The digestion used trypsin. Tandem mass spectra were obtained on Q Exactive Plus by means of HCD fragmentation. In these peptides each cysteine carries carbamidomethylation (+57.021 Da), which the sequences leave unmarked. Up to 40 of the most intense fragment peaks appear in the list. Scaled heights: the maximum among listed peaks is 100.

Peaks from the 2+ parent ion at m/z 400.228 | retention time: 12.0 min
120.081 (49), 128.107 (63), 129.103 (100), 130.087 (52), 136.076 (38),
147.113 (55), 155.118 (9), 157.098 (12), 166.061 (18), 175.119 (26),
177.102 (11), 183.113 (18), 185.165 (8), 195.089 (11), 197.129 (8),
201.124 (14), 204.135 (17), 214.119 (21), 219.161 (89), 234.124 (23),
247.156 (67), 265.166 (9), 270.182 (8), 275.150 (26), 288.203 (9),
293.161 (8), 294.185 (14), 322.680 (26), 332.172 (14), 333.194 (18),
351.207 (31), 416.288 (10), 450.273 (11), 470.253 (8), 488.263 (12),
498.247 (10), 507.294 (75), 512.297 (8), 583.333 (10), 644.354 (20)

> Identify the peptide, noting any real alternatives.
{"(ac)-IHGVGFK": 0.90}

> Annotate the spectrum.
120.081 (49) immonium F, 128.107 (63) a1+, 129.103 (100) y1-H2O+, 130.087 (52) y1-NH3+, 136.076 (38) ?,
147.113 (55) y1+, 155.118 (9) ?, 157.098 (12) internal GV, 166.061 (18) ?, 175.119 (26) ?,
177.102 (11) ?, 183.113 (18) ?, 185.165 (8) ?, 195.089 (11) internal HG, 197.129 (8) ?,
201.124 (14) ?, 204.135 (17) ?, 214.119 (21) internal GVG, 219.161 (89) ?, 234.124 (23) ?,
247.156 (67) ?, 265.166 (9) a2+, 270.182 (8) ?, 275.150 (26) b2-H2O+, 288.203 (9) ?,
293.161 (8) b2+, 294.185 (14) y2+, 322.680 (26) y6++, 332.172 (14) b3-H2O+, 333.194 (18) y3-H2O+,
351.207 (31) y3+, 416.288 (10) ?, 450.273 (11) y4+, 470.253 (8) ?, 488.263 (12) b5-H2O+,
498.247 (10) ?, 507.294 (75) y5+, 512.297 (8) ?, 583.333 (10) ?, 644.354 (20) y6+

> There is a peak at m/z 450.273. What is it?
You are looking at y4+ at m/z 450.273, which corresponds to the last 4 residues (VGFK), charge 1+.

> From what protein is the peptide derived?
Large ribosomal subunit protein eL31 (RPL31, P62899), residues 33 to 39.

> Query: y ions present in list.
y1, y2, y3, y4, y5 and y6.